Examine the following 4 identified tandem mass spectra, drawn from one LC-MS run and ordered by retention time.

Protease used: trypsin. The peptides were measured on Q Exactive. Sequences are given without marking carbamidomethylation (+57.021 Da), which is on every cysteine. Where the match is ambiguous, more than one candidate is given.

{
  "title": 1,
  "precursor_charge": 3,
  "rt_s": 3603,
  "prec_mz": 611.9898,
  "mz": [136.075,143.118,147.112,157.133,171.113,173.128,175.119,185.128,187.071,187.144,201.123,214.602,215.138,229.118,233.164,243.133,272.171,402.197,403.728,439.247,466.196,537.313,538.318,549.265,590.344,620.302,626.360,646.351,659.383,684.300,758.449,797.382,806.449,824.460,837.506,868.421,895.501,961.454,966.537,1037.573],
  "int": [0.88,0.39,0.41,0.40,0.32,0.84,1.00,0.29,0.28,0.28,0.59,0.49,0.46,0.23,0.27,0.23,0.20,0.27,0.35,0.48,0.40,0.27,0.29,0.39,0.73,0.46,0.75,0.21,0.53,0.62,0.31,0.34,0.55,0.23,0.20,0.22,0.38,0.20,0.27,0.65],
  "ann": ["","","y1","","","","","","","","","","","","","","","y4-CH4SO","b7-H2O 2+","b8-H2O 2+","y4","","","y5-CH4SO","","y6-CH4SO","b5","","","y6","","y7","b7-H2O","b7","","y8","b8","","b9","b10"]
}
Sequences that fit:
  RIINEPTAAALAFGM[Oxidation]DK	99%

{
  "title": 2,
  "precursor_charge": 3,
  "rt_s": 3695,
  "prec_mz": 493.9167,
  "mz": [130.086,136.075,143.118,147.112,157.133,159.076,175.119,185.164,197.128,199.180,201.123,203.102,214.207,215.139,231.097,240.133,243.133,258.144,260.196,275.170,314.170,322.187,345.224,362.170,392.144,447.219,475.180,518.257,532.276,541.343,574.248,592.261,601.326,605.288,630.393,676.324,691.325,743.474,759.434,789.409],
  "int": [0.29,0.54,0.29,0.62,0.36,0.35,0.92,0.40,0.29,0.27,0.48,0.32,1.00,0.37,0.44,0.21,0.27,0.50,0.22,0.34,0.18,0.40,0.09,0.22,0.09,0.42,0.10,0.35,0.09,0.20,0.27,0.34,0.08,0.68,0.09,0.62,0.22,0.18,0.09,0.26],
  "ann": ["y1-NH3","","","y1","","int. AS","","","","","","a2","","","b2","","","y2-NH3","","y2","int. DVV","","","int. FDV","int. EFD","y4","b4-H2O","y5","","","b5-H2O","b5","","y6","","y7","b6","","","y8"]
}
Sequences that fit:
  TEFDVVLASAGDQK	99%

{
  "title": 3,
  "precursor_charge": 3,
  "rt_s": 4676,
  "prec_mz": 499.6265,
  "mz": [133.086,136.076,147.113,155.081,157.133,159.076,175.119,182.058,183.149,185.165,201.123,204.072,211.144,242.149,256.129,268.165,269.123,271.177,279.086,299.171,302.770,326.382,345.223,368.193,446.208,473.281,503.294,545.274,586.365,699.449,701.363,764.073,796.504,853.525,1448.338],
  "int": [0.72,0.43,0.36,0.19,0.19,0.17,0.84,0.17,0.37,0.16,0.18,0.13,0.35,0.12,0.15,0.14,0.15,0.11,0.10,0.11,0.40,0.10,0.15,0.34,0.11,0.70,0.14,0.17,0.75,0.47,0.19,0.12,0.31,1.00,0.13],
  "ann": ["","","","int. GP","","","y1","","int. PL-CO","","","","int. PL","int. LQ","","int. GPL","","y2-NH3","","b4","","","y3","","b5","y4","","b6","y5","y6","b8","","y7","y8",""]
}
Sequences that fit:
  IGGAM[Oxidation]VVGPLLQGLR	99%

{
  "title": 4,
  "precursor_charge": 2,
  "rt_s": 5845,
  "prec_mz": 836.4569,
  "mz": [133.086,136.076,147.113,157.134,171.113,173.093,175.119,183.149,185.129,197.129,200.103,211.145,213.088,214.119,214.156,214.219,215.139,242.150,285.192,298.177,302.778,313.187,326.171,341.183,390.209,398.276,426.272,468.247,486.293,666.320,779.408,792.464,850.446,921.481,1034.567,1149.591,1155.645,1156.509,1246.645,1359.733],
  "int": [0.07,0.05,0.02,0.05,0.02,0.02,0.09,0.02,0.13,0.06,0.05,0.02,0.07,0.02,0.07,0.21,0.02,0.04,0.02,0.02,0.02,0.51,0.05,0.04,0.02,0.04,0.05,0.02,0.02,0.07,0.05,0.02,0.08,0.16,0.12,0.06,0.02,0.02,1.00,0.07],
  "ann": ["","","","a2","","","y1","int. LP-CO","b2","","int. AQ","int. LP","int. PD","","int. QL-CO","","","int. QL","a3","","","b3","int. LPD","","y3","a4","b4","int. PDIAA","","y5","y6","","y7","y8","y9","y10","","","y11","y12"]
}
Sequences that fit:
  LAQLPDIAALFEQSR	99%